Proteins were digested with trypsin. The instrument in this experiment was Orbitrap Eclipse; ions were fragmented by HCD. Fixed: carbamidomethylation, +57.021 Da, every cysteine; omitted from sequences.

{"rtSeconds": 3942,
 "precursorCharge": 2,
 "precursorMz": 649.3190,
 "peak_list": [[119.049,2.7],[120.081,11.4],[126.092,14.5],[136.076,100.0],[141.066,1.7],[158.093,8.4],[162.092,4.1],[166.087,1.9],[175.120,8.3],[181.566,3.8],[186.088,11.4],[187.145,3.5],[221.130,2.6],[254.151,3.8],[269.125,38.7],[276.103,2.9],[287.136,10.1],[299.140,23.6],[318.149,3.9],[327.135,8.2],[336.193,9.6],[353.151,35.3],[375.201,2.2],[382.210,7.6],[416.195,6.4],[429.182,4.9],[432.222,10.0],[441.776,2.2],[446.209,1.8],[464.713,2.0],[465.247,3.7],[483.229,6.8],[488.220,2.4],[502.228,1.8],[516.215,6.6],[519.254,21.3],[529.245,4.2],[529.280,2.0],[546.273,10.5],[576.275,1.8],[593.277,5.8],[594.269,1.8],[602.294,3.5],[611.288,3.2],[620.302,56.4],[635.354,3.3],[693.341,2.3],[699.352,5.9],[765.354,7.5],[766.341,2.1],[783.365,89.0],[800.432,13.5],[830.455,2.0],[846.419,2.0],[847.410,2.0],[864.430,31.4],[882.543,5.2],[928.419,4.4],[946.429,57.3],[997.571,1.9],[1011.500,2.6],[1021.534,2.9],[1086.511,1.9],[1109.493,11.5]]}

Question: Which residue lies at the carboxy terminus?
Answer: Phenylalanine, F.

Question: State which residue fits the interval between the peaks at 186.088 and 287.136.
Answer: Here the gap is 101.048, a match for threonine (T) with its residue mass of 101.048.

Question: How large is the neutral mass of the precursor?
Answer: That works out to 1296.623 Da: (m/z − 1.00728) × 2.

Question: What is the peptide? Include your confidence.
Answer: NATFPGVQM[Oxidation]K[Acetyl]F (confidence 0.99)

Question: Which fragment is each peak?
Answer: 120.081 imm. F, 126.092 imm. K(ac)-NH3, 158.093 a2, 166.087 y1, 186.088 b2, 254.151 int. PGV, 269.125 b3-H2O, 287.136 b3, 336.193 y2, 382.210 int. PGVQ, 416.195 b4-H2O, 446.209 int. QM[Oxidation]K[Acetyl], 483.229 y3, 529.245 int. PGVQM[Oxidation], 593.277 y4-H2O, 611.288 y4, 699.352 int. PGVQM[Oxidation]K[Acetyl], 800.432 y7-CH4SO, 847.410 y7-NH3, 864.430 y7, 1011.500 y8

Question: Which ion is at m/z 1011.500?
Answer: Peak m/z 1011.500 -> y8: the last 8 residues (FPGVQMKF), charge 1+.